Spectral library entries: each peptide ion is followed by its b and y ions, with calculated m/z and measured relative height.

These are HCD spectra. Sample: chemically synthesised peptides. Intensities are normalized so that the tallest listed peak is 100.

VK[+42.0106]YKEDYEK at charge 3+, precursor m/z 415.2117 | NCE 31
147.11	54	y1
270.18	34	b2
276.16	19	y2
345.69	1	b5++
403.21	9	b6++
406.20	15	y6++
433.24	7	b3
439.22	37	y3
487.73	33	y7++
554.25	28	y4
572.78	100	y8++
683.29	64	y5
690.38	2	b5
805.41	7	b6
811.38	52	y6
974.45	20	y7

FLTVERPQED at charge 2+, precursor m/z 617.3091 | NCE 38
261.16	26	b2
362.21	6	b3
486.27	12	b8++
488.20	20	y4
644.30	19	y5
773.34	37	y6
872.41	33	y7
973.46	100	y8
1086.54	8	y9

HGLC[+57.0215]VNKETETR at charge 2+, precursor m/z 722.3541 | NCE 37
175.12	25	y1
195.09	100	b2
276.17	58	y2
308.17	33	b3
405.21	9	y3
468.20	20	b4
506.26	19	y4
567.27	10	b5
568.77	10	y9++
635.30	26	y5
653.82	22	y11++
763.39	19	y6
809.41	7	b7
877.44	49	y7
976.51	38	y8
1136.54	57	y9
1249.62	33	y10
1306.64	63	y11

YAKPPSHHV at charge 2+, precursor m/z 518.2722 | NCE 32
235.11	4	b2
255.15	13	y2
337.17	13	y6++
363.20	2	b3
391.20	2	b7++
392.20	4	y3
401.22	9	y7++
436.74	1	y8++
459.73	3	b8++
460.26	3	b4
479.24	3	y4
576.29	14	y5
673.34	100	y6
781.40	8	b7
801.44	6	y7
872.47	3	y8

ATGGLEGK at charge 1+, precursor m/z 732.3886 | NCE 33
147.11	19	y1
173.09	14	b2
204.13	85	y2
230.11	3	b3
287.14	70	b4
333.18	100	y3
400.22	39	b5
446.26	33	y4
503.28	35	y5
529.26	25	b6
560.30	93	y6
586.28	9	b7
661.35	38	y7

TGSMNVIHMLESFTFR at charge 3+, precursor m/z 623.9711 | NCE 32
159.08	84	b2
175.12	23	y1
246.11	34	b3
322.19	8	y2
420.71	6	b8++
423.24	29	y3
486.23	3	b9++
570.30	37	y4
584.28	94	y9++
590.26	5	b6
640.83	28	y10++
657.34	75	y5
690.36	14	y11++
747.38	54	y12++
786.38	65	y6
812.90	24	y13++
840.40	8	b8
848.40	3	b15++
856.42	48	y14++
884.93	49	y15++
899.46	81	y7
971.44	3	b9
1030.50	100	y8
1167.56	90	y9
1280.65	34	y10

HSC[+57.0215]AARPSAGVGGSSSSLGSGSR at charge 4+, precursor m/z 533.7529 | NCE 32
175.12	3	y1
225.10	7	b2
288.66	3	y6++
319.17	7	y3
384.52	3	b12+++
385.13	1	b3
403.52	1	b13+++
406.20	15	y4
432.54	3	b14+++
463.23	100	y5
498.23	14	b10++
535.94	4	y18+++
547.76	20	b11++
576.31	43	y6
604.78	21	b13++
605.28	16	b20+++
648.30	25	b14++
663.34	15	y7
683.30	13	b6
691.82	12	b15++
735.33	4	b16++
750.37	6	y8
778.85	11	b17++
837.41	3	y9
924.44	2	y10
995.45	1	b10
1094.52	1	b11

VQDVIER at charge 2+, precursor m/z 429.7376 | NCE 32
175.12	34	y1
228.13	18	b2
258.66	2	y4++
304.16	14	y2
343.16	7	b3
417.25	20	y3
516.31	30	y4
631.34	100	y5
759.40	27	y6

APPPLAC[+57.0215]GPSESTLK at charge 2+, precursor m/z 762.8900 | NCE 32
147.11	7	y1
169.10	36	b2
260.20	5	y2
266.15	10	b3
361.24	2	y3
363.20	2	b4
448.28	5	y4
476.29	3	b5
547.32	3	b6
630.32	13	y12++
678.85	100	y13++
727.37	41	y14++
761.40	5	y7
764.38	3	b8
818.43	10	y8
978.46	15	y9
1049.49	15	y10
1162.58	5	y11
1259.63	36	y12
1356.68	92	y13